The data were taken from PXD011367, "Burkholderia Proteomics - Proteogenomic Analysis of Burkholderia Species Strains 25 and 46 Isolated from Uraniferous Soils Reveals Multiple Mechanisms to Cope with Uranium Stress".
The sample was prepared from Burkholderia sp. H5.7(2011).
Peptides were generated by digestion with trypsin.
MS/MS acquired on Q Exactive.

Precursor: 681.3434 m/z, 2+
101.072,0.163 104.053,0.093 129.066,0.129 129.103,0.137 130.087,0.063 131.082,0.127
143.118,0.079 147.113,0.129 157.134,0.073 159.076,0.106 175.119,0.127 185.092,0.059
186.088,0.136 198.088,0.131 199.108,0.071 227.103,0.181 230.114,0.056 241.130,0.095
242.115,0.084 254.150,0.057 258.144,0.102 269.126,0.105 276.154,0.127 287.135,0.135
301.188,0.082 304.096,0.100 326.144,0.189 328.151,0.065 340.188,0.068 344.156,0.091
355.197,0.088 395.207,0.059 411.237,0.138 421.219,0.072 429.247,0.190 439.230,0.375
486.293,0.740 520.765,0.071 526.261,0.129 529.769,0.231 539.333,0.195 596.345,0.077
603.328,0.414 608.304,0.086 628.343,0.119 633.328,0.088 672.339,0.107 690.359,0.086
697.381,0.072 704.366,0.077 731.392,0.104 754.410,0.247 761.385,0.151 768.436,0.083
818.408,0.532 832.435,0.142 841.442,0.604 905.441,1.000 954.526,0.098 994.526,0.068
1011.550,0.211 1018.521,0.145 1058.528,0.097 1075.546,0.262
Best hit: GAGTGLSGGAM(ox)PLEK, secure, 99%
Elemental formula: C56H96N16O21S | Error: +4.8 ppm | Explained intensity: 69% | Cleavages seen: 12 of 14 | Order not fixed by the main ion series: G1-A2, P12-L13
Ions assigned: 101.072 a(2); 104.053 M immonium; 129.066 b(2); 129.103 y(1)-H2O; 130.087 y(1)-NH3; 131.082 int. GT-CO; 147.113 y(1); 159.076 int. GT; 186.088 b(3); 230.114 int. AGT; 258.144 y(2)-H2O; 269.126 b(4)-H2O; 276.154 y(2); 287.135 b(4); 326.144 b(5)-H2O; 340.188 int. PLE; 344.156 b(5); 439.230 b(6)-H2O; 486.293 y(4); 526.261 b(7)-H2O; 529.769 y(11)-NH3^2+; 608.304 y(13)-H2O^2+; 633.328 y(5); 672.339 precursor-H2O^2+; 704.366 y(6); 754.410 y(8)-CH4SO; 761.385 y(7); 818.408 y(8); 841.442 y(9)-CH4SO; 905.441 y(9); 954.526 y(10)-CH4SO; 1011.550 y(11)-CH4SO; 1018.521 y(10); 1058.528 y(11)-NH3; 1075.546 y(11)